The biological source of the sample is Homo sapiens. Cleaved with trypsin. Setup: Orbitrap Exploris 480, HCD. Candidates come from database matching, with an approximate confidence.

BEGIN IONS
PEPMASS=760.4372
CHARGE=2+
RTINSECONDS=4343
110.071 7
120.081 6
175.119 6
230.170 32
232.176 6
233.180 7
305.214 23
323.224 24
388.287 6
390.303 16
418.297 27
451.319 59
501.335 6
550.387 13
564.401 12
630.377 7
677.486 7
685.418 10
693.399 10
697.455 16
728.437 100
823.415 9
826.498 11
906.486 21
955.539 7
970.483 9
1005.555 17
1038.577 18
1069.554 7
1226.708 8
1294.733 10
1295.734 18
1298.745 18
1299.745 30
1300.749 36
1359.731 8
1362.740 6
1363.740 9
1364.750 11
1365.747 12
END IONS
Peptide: (tmtpro)-LM(ox)EEFVK(tmtpro) (0.99)
Mods: a TMTpro tag on the N-terminus, oxidation on M2 and a TMTpro tag on K7
Chemical formula: C57[13C]14H116N10[15N]4O19S
Theoretical neutral mass: 1518.8613 Da
Precursor error: -1.0 ppm
Bonds covered: 6 of 6
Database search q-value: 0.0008
Organism: Homo sapiens
Observed mass: 1518.860 Da
Residues whose order the peaks leave open: none
Peak identities: 120.081 (imm(F)) | 305.214 (cleaved tag) | 390.303 (a1) | 418.297 (b1) | 451.319 (y1) | 501.335 (b2-CH4SO) | 550.387 (y2) | 630.377 (b3-CH4SO) | 697.455 (y3) | 728.437 (prec-CH4SO++) | 823.415 (b4) | 826.498 (y4) | 906.486 (b5-CH4SO) | 955.539 (y5) | 970.483 (b5) | 1005.555 (b6-CH4SO) | 1038.577 (y6-CH4SO) | 1069.554 (b6)